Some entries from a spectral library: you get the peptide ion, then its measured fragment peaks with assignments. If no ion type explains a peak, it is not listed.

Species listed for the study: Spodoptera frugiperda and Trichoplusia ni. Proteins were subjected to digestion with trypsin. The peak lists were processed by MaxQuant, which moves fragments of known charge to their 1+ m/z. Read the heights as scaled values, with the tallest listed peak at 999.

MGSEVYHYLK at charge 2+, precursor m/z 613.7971
110.072 266 H immonium
129.102 309 y1-H2O
130.086 297 y1-NH3
136.076 999 Y immonium
145.061 71 int GS
147.113 441 y1
161.074 134 a2
189.069 347 b2
189.087 81 int SE-CO
199.071 65 int SE-H2O
217.082 167 int SE
249.160 486 int YL-CO
256.093 129 int GSE-H2O
258.089 94 b3-H2O
260.197 172 y2
273.134 150 int YH-CO
274.104 91 int GSE
276.101 170 b3
277.155 113 int YL
301.129 470 int YH
316.151 51 int SEV
373.174 51 int GSEV
387.133 94 b4-H2O
400.198 162 int VYH
405.143 56 b4
414.214 57 int HYL
423.260 285 y3
464.193 294 int YHY
529.242 51 int EVYH
548.278 52 y9(2+)
560.319 305 y4
563.262 90 int VYHY
577.276 62 int YHYL
723.383 372 y5
822.452 238 y6
951.492 87 y7
1038.525 135 y8
1095.547 318 y9
Estimated confidence: very high, 99%

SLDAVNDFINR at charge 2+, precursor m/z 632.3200
120.081 414 F immonium
159.076 95 int DA-CO
173.129 999 a2
175.119 239 y1
183.113 50 b2-H2O
186.124 53 int VN-CO
187.072 92 int DA
201.123 353 b2
214.119 46 int VN
228.134 62 int IN
229.118 72 int LD
235.108 350 int DF-CO
263.102 176 int DF
272.135 68 y2-NH3
289.162 73 y2
316.150 355 b3
377.144 86 int NDF
387.189 89 b4
402.247 58 y3
549.314 324 y4
664.342 122 y5
761.357 76 y6-NH3
778.383 444 y6
877.452 231 y7
948.490 230 y8
1046.492 44 y9-NH3
1063.517 354 y9
Estimated confidence: very high, 99%

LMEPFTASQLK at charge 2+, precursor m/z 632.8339
120.081 453 F immonium
129.102 221 y1-H2O
130.086 143 y1-NH3
147.113 250 y1
173.092 42 int TA
216.098 244 int SQ
217.137 999 a2
245.131 429 b2
260.197 200 y2
261.091 109 int ME
287.135 94 int ASQ
346.176 78 a3
371.229 48 y3-NH3
374.174 42 b3
388.256 45 y3
417.213 44 int PFTA
475.288 186 y4
546.326 165 y5
647.372 257 y6
776.427 53 y7-H2O
794.440 177 y7
873.487 72 y8-H2O
891.493 547 y8
1002.525 81 y9-H2O
1020.537 71 y9
Estimated confidence: high, 85%
Runners-up: IMEPFTASQLK, very low, 10%

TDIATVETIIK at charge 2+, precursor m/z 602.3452
129.102 329 y1-H2O
130.087 215 y1-NH3
147.113 442 y1
189.087 400 a2
217.082 999 b2
260.197 322 y2
312.153 137 b3-H2O
330.166 431 b3
373.280 154 y3
401.204 88 b4
431.213 143 int TVET
474.329 226 y4
484.240 212 b5-H2O
502.255 82 b5
702.440 146 y6
803.487 493 y7
856.515 132 y8-H2O
874.524 537 y8
987.604 106 y9
Estimated confidence: very high, 99%

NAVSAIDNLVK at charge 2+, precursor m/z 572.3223
129.102 530 y1-H2O
130.086 247 y1-NH3
147.113 999 y1
158.093 594 a2
186.087 479 b2
240.134 187 int AVS-H2O
246.181 59 y2
258.145 404 int AVS
268.129 133 b3-NH3
285.156 279 b3
327.203 299 int NLV
343.162 132 int IDN
473.308 94 y4
588.334 80 y5
701.420 86 y6
772.456 86 y7
859.488 315 y8
958.557 104 y9
Estimated confidence: very high, 99%

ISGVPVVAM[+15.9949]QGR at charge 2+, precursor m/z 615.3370
145.061 24 int SG
158.092 17 y1-NH3
169.133 237 int VP-CO
171.113 12 int VA
173.128 90 a2
175.119 61 y1
183.113 64 b2-H2O
197.128 193 int VP
201.123 189 b2
226.119 20 int SGV-H2O
232.140 16 y2
240.134 523 b3-H2O
244.129 46 int SGV
258.145 277 b3
296.196 52 int VPV
329.218 298 a4
341.181 11 int SGVP
357.213 37 b4
360.198 26 y3
367.234 23 int PVVA
443.237 18 y4-CH4SO
507.233 24 y4
514.271 72 y5-CH4SO
578.269 100 y5
613.342 172 y6-CH4SO
677.339 188 y6
712.411 45 y7-CH4SO
776.408 56 y7
809.462 999 y8-CH4SO
856.437 20 y8-NH3
873.460 520 y8
965.552 37 y10-CH4SO
1029.548 16 y10
1052.583 32 y11-CH4SO
1116.581 16 y11
Estimated confidence: very high, 99%